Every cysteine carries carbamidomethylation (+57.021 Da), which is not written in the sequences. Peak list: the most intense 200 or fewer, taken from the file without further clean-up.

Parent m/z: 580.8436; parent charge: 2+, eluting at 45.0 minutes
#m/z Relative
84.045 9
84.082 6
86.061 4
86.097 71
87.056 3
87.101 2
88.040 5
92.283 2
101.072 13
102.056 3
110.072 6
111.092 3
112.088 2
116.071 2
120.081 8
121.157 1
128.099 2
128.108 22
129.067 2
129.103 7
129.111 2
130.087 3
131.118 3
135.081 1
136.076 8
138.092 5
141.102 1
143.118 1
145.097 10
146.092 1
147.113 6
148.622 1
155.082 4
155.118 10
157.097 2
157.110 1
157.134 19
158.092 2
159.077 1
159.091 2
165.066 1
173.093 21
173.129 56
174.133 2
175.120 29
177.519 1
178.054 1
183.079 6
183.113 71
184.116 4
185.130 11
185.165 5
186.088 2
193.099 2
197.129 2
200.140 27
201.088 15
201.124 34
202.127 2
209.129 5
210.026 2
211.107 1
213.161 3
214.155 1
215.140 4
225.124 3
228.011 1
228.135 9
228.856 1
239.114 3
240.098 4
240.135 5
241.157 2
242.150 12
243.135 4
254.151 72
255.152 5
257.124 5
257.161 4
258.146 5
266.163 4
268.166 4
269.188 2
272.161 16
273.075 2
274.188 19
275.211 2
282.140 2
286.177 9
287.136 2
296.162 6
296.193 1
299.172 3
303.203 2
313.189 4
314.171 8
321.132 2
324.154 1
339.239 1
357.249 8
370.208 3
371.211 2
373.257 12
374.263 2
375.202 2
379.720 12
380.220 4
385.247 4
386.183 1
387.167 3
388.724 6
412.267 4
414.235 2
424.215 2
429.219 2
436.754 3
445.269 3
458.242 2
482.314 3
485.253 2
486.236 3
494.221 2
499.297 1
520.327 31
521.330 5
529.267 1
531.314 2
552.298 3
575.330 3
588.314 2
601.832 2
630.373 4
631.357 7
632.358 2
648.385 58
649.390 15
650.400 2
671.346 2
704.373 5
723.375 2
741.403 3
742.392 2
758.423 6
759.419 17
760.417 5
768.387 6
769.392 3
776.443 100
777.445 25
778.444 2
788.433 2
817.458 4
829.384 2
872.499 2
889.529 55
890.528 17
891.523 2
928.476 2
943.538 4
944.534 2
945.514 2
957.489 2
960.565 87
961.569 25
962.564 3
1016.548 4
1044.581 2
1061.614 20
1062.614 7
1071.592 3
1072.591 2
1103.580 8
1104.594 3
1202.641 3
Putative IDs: {"VTALQQFVVR": "99%"}
Calculated monoisotopic mass: 1159.6713 Da
Cleavages seen: 9 of 9
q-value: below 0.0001
Precursor neutral mass: 1159.673 Da
Residues the ladder does not order: none
Labelled peaks:
ion	m/z
y(6)	776.443
y(8)	960.565
b(3)-H2O	254.151
b(2)-H2O	183.113
imm. L/I	86.097
y(5)	648.385
a(2)	173.129
y(7)	889.529
b(2)	201.124
y(4)	520.327
y(1)	175.120
y(8) iso1	961.569
y(6) iso1	777.445
internal TA	173.093
y(9)	1061.614
internal AL-CO	157.134
y(2)	274.188
y(7) iso1	890.528
y(6)-NH3	759.419
b(3)	272.161
y(5) iso1	649.390
imm. Q	101.072
y(3)	373.257
internal LQ	242.150
internal AL	185.130
internal TA-CO	145.097
imm. Q-NH3	84.045
internal TAL	286.177
a(4)	357.249
imm. F	120.081
y(9) iso1	1062.614
y(5)-NH3	631.357
y(6)++	388.724
y(4) iso1	521.330
b(3)-H2O iso1	255.152
y(6)-NH3 iso1	760.417
internal QQ	257.124
y(2)-NH3	257.161
y(8)-NH3	943.538
internal ALQ	313.189
b(4)	385.247
internal TAL-H2O	268.166
internal TA-H2O	155.082
b(2)-H2O iso1	184.116
y(8) iso2	962.564
y(7)++	445.269
internal LQQ	370.208
y(7)-NH3++	436.754
imm. L/I iso1	87.101
y(7)-NH3	872.499
a(2) iso1	174.133
internal TALQ	414.235
y(1)-NH3	158.092
y(5)-NH3 iso1	632.358
imm. R-NH3	112.088
y(6) iso2	778.444
internal QFV	375.202
y(9)++	531.314
b(2) iso1	202.127
b(7)	788.433
internal LQQ iso1	371.211
y(9)-NH3	1044.581
y(8)-NH3 iso1	944.534
y(3) iso1	374.263
internal LQ-CO	214.155
y(1)-H2O	157.110
Apparently also in the isolation window: NLAELVSAQIEYHKK (3+), giving y(1) 147.113, b(2) 228.135, y(2) 275.211, b(3) 299.172, y(3) 412.267, y(4) 575.330, y(5) 704.373, y(6) 817.458, y(7) 945.514

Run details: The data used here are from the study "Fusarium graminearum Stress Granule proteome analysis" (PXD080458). Organism of origin: Fusarium graminearum. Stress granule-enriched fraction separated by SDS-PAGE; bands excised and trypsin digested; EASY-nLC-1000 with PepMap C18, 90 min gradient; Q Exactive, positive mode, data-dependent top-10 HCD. Experimental condition: extract: stress granule-enriched fraction. Proteins were subjected to digestion with trypsin. Instrument for these spectra: Q Exactive.